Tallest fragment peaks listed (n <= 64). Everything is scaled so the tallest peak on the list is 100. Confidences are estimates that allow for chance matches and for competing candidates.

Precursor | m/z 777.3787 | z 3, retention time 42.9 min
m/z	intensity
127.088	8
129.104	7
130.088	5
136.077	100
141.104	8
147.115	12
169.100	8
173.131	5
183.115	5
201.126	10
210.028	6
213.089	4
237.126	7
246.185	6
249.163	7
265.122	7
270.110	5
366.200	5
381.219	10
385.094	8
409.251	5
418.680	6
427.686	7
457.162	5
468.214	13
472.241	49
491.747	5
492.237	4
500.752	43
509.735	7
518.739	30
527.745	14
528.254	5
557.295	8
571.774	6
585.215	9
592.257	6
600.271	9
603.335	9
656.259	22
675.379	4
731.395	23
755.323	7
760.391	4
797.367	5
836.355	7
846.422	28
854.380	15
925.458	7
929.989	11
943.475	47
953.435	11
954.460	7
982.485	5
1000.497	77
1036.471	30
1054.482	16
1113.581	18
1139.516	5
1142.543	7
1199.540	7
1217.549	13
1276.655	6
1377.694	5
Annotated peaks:
- 147.12: y1 +K
- 246.19: y2 +V
- 409.25: y3 +Y
- 603.34: y5 +GH
- 731.40: y7 +GA
- 366.20: y7²⁺
- 846.42: y8 +N[+0.9840]
- 943.48: y9 +P
- 472.24: y9²⁺
- 1000.50: y10 +G
- 500.75: y10²⁺
- 1113.58: y11 +I
- 557.30: y11²⁺
- 1276.66: y12 +Y
- 1377.69: y13 +T
- 169.10: b2 +AP
- 656.26: b6
- 953.44: b9 +PTV
- 1054.48: b10 +T
- 1217.55: b11 +Y
- 129.10: y1-H2O
- 130.09: y1-NH3
- 492.24: y10-NH3²⁺
- 836.36: b8-H2O
- 1036.47: b10-H2O
- 1199.54: b11-H2O
- 141.10: a2
- 173.13: int(TV-CO)
- 183.12: int(TV-H2O)
- 201.13: int(TV)
- 213.09: int(PN[+0.9840])
- 237.13: int(TY-CO)
- 265.12: int(TY)
- 270.11: int(GPN[+0.9840])
- 457.16: int(PEDD)
- 675.38: int(PTVTYI)
- 136.08: immonium Y
Candidates:
1. APEDDQPTVTYIGPN[+0.9840]GAGHYVK: 99%
Modifications: deamidation on N15; Monoisotopic mass: 2329.0863 Da; Mass error: +12.0 ppm; Matched intensity: 73%; Measured neutral mass: 2329.114 Da

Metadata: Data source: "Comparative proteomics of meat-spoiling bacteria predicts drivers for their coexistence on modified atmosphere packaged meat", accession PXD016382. Sample conditions: material: bacterial cells; medium: meat simulation medium; time: exponential growth phase. Protease used: trypsin. Which instrument and fragmentation? Q Exactive HF-X and HCD.